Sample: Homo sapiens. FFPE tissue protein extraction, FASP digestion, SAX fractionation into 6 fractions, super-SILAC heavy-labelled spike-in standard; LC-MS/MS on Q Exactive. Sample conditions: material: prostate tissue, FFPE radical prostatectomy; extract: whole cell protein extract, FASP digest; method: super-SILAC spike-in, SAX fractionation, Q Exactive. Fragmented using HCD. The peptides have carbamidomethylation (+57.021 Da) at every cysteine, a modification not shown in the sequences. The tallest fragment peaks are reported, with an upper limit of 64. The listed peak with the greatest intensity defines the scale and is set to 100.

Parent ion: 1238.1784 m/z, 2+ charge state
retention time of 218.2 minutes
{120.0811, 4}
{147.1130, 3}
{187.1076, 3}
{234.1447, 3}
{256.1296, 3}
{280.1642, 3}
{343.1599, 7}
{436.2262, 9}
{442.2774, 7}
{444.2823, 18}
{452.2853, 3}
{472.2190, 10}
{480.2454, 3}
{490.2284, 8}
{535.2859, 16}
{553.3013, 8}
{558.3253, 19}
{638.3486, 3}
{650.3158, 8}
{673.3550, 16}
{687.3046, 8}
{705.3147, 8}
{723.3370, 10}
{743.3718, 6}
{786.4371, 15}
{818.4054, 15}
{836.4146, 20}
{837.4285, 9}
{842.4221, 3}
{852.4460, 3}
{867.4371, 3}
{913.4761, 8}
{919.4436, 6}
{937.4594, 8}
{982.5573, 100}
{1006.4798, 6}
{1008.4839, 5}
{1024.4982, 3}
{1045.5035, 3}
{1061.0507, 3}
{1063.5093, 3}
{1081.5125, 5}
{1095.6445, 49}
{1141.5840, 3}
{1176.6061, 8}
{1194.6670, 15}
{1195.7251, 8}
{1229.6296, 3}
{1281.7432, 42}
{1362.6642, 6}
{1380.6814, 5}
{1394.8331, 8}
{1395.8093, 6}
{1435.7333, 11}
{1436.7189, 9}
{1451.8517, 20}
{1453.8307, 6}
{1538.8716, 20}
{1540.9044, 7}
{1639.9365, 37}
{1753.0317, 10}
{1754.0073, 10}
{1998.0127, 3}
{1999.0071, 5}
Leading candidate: SVSSFSQITSGLSVLPVLDNPLSK, probability 99%
Modifications: none | Elemental formula: C110H183N27O37 | Calculated mass: 2474.3268 Da | Mass error: +6.2 ppm | Backbone bonds with an ion: 16 of 23 | Protein's organism: Homo sapiens | Stretches of unproven order: S3-Q7, S13-V14, P16-V17, P21-L22
What each peak is:
{120.0811, 4} = immonium F
{147.1130, 3} = y1
{187.1076, 3} = b2
{234.1447, 3} = y2
{256.1296, 3} = b3-H2O
{280.1642, 3} = unknown
{343.1599, 7} = b4-H2O
{436.2262, 9} = unknown
{442.2774, 7} = unknown
{444.2823, 18} = y4
{452.2853, 3} = unknown
{472.2190, 10} = unknown
{480.2454, 3} = unknown
{490.2284, 8} = b5-H2O
{535.2859, 16} = unknown
{553.3013, 8} = unknown
{558.3253, 19} = y5
{638.3486, 3} = unknown
{650.3158, 8} = unknown
{673.3550, 16} = y6
{687.3046, 8} = unknown
{705.3147, 8} = b7-H2O
{723.3370, 10} = b7
{743.3718, 6} = unknown
{786.4371, 15} = y7
{818.4054, 15} = b8-H2O
{836.4146, 20} = b8
{837.4285, 9} = unknown
{842.4221, 3} = unknown
{852.4460, 3} = unknown
{867.4371, 3} = unknown
{913.4761, 8} = unknown
{919.4436, 6} = b9-H2O
{937.4594, 8} = b9
{982.5573, 100} = y9
{1006.4798, 6} = b10-H2O
{1008.4839, 5} = unknown
{1024.4982, 3} = b10
{1045.5035, 3} = unknown
{1061.0507, 3} = unknown
{1063.5093, 3} = b11-H2O
{1081.5125, 5} = b11
{1095.6445, 49} = y10
{1141.5840, 3} = unknown
{1176.6061, 8} = b12-H2O
{1194.6670, 15} = y23++
{1195.7251, 8} = unknown
{1229.6296, 3} = unknown
{1281.7432, 42} = y12
{1362.6642, 6} = unknown
{1380.6814, 5} = unknown
{1394.8331, 8} = y13
{1395.8093, 6} = unknown
{1435.7333, 11} = unknown
{1436.7189, 9} = unknown
{1451.8517, 20} = y14
{1453.8307, 6} = unknown
{1538.8716, 20} = y15
{1540.9044, 7} = unknown
{1639.9365, 37} = y16
{1753.0317, 10} = y17
{1754.0073, 10} = unknown
{1998.0127, 3} = unknown
{1999.0071, 5} = unknown